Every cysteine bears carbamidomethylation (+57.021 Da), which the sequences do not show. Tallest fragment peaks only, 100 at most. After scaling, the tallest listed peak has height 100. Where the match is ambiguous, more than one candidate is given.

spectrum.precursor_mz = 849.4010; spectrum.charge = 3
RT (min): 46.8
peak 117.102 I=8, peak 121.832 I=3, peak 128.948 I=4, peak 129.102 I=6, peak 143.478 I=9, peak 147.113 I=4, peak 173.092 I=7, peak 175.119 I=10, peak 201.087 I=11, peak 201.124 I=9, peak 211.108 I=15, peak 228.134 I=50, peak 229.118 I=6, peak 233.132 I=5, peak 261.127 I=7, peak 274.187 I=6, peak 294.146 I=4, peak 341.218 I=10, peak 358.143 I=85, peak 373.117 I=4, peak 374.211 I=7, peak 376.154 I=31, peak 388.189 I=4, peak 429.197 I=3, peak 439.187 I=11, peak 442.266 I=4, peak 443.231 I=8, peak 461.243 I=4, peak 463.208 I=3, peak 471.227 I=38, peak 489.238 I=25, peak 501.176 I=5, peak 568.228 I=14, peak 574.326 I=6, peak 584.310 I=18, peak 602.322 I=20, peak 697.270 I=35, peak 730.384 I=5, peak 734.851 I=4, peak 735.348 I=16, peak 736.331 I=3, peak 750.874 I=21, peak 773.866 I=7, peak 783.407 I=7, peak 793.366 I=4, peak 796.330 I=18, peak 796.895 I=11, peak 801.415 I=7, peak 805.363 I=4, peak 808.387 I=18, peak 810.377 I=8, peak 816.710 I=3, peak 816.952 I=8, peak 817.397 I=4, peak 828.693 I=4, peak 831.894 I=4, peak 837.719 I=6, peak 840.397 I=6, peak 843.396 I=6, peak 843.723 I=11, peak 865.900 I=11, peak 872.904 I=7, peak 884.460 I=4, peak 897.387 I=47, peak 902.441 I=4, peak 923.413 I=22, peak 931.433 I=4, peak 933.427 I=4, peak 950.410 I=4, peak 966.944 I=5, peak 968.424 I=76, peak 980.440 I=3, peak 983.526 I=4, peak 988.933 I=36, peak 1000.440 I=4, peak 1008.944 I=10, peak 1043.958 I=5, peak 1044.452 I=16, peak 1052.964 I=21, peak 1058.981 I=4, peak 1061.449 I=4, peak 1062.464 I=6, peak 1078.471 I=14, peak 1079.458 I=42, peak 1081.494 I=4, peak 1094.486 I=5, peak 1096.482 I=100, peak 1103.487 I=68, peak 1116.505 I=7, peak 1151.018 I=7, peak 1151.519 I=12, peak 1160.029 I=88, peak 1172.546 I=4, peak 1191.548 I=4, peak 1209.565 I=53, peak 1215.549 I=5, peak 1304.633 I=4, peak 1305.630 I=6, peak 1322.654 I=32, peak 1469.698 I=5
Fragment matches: 175.12 y1, 750.87 y12^2, 808.39 y13^2, 865.90 y14^2, 923.41 y15^2, 988.93 y16^2, 1052.96 y17^2, 1103.49 y18^2, 1160.03 y19^2, 228.13 b2, 341.22 b3, 442.27 b4, 1000.44 y8-NH3, 1043.96 y17-H2O^2, 1044.45 y17-NH3^2, 1094.49 y18-H2O^2, 1151.02 y19-H2O^2, 1151.52 y19-NH3^2, 1215.55 y20-NH3^2, 211.11 b2-NH3, 843.40 precursor-H2O^3, 843.72 precursor-NH3^3
Peptide matches:
1. VQLTQMDDDQLLENEQEARDR 90%
Formula: C102H168N32O42S
Precursor error: +3.8 ppm
Share of listed intensity explained: 31%
Bonds covered: 9 of 20
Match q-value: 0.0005
Organism: Caenorhabditis elegans
Residues whose order the peaks leave open: V1-Q2, Q10-D20

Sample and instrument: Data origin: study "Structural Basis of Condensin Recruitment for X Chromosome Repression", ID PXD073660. This sample is of Caenorhabditis elegans origin. Peptides were produced with trypsin as the protease. Note that the instrument was Orbitrap Ascend.